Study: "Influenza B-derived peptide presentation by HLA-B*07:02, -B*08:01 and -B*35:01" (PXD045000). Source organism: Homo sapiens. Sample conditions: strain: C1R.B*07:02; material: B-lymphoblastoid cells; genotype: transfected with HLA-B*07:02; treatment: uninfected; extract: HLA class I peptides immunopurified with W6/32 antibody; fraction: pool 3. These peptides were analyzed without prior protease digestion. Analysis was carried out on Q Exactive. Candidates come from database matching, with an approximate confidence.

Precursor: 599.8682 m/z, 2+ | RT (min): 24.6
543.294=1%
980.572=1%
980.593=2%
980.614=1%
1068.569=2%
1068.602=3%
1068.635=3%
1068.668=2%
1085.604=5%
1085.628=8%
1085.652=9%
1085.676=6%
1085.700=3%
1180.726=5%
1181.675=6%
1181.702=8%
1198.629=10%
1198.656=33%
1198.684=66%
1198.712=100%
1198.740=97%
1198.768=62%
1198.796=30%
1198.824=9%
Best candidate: LPRSEKLRSL (confidence 60%)
Measured neutral mass: 1197.722 Da
Annotation:
- 1085.652: y9+
- 1068.602: y9-NH3+
- 980.593: b8+